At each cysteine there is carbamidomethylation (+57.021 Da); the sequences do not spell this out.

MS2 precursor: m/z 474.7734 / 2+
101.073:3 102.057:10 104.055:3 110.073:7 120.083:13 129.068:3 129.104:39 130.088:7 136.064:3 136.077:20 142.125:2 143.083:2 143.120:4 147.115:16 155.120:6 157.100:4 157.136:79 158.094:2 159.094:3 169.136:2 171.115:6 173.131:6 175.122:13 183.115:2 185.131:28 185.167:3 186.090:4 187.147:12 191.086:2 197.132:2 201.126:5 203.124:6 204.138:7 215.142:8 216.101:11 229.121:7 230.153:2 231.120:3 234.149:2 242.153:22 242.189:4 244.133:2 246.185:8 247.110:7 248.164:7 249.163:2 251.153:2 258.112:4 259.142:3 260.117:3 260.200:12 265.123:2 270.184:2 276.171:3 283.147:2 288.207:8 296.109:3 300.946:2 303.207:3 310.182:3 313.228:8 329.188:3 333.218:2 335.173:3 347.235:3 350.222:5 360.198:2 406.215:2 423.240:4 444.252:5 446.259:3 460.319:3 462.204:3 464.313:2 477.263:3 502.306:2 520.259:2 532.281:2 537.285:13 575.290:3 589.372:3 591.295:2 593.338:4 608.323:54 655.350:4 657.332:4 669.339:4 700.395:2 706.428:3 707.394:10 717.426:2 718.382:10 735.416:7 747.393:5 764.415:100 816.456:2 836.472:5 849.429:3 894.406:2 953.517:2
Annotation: {"y7": 764.415, "a2": 157.136, "y5": 608.323, "internal GV-CO": 129.104, "b2": 185.131, "b3": 242.153, "imm. F": 120.083, "y4": 537.285, "y1": 175.122, "y6": 707.394, "internal LG": 171.115, "y7-NH3": 747.393, "internal GV": 157.100, "internal LG-CO": 143.120, "y3": 423.240, "internal AN": 186.090, "y2": 276.171, "y2-NH3": 259.142, "y1-NH3": 158.094, "y5-NH3": 591.295, "internal LGV": 270.184, "y3-NH3": 406.215, "y4-NH3": 520.259}
Sequence: ALGVANFTR
Estimated confidence: 99%
Modifications: none
Theoretical neutral mass: 947.5189 Da
Mass error: +14.1 ppm
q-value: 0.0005
Order not fixed by the main ion series: A1-L2
Probably co-isolated: KMDSLEQELVTK, charge 3, m/z 474.26; its peaks: y1 147.115, y2 248.164, y3 347.235, y4 460.319, b5 575.290, y6 717.426

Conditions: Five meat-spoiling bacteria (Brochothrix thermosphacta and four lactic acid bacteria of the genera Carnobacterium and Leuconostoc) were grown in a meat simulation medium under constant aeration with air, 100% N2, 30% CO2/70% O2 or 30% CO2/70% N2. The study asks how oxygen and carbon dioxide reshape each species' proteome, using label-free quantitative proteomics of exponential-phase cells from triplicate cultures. The sample: material: bacterial cells; medium: meat simulation medium; time: exponential growth phase. Enzyme: trypsin. The mass spectrometer used was Q Exactive HF-X, with HCD as the fragmentation method.